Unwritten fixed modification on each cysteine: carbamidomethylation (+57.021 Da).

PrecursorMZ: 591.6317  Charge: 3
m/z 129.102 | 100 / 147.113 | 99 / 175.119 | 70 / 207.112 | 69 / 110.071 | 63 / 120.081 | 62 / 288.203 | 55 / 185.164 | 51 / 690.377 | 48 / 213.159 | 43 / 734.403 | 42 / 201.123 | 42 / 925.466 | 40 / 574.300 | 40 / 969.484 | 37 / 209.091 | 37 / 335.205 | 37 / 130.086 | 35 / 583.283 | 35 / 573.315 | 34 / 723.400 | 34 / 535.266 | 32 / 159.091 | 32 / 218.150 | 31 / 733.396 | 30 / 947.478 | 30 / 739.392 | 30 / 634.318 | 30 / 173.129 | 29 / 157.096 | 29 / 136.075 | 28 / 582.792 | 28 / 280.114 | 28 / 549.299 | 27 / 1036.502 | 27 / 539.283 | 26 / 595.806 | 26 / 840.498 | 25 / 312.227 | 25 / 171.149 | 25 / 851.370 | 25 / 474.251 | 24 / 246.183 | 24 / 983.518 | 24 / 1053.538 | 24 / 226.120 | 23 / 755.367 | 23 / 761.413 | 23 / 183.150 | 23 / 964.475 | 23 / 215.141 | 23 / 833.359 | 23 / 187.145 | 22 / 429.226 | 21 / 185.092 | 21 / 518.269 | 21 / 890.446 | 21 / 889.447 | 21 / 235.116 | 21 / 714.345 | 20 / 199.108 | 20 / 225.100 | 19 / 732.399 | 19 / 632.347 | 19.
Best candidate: NKENPHQWTVSFGTK
Conf.: highly likely, 90%
PTMs: none
Theoretical neutral mass: 1771.8642 Da
Matched intensity: 28%
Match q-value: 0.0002
Protein: Transmembrane protease serine (TMPRSS11A, E1BQ07)
Residues the ladder does not order: N1-P5, Q7-W8, T9-V10, S11-T14
What each peak is: 129.102 y1-H2O, 147.113 y1, 110.071 imm(H), 120.081 imm(F), 130.086 y1-NH3, 583.283 b5, 159.091 imm(W), 739.392 y7, 1036.502 y9-NH3, 539.283 y5, 595.806 y10++, 1053.538 y9, 226.120 b2-NH3, 518.269 y9-H2O++

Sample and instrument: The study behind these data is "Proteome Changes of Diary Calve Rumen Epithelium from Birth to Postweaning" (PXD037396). The sample was obtained from Bos taurus. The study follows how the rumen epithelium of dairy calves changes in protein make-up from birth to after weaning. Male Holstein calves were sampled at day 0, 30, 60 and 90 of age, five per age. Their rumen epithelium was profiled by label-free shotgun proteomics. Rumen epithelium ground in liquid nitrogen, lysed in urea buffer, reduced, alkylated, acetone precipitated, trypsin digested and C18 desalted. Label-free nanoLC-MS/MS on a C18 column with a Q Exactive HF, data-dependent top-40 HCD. Recorded for this sample: strain: Holstein; material: rumen epithelium. For digestion, trypsin was used. Fragment spectra were generated by HCD and measured on Q Exactive HF.